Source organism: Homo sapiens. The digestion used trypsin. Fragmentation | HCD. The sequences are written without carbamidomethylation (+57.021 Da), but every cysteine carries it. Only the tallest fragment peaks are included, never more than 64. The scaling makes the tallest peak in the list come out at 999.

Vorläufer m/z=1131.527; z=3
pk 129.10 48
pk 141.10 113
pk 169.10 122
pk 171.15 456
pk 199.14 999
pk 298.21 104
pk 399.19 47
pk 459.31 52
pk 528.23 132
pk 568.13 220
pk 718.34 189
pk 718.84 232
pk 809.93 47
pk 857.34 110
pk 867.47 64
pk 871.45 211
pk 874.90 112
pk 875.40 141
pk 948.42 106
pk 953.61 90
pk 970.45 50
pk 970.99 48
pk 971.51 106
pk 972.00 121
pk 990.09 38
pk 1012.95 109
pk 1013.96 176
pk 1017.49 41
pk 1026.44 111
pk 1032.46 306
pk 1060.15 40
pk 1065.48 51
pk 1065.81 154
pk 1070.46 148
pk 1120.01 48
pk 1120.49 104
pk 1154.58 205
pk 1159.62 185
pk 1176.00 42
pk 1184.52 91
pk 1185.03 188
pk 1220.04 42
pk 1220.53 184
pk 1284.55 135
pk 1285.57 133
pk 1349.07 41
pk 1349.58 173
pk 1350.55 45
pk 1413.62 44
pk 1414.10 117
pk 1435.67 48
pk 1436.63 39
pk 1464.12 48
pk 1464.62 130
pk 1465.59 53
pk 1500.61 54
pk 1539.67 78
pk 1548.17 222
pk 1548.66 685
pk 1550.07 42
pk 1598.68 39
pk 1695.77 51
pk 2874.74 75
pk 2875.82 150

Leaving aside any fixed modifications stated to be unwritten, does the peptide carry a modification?
None to report.

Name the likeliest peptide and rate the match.
VVVPATEEEAEVDEFPTDGEMSAQEEDRRK (0.99)

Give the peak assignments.
y3 +RRK	459.31
y12	1435.67
y12++	718.34
y15++ +PTD	874.90
y16++ +F	948.42
y17++ +E	1012.95
y18++ +D	1070.46
y19++ +V	1120.01
y20++ +E	1184.52
y21++ +A	1220.04
y22++ +E	1284.55
y23++ +E	1349.07
y24++ +E	1413.62
y25++ +T	1464.12
y27++ +PA	1548.17
y28+++ +V	1065.48
b2 +VV	199.14
b3 +V	298.21
b11	1154.58
y1-H2O	129.10
y20-NH3++	1176.00
y27-NH3++	1539.67
a2	171.15
PATE internal	399.19
PATEE internal	528.23
y12++ 13C	718.84
y15++ 13C	875.40
y28+++ 13C	1065.81
y20++ 13C	1185.03
y25++ 13C	1464.62
y27++ 13C	1548.66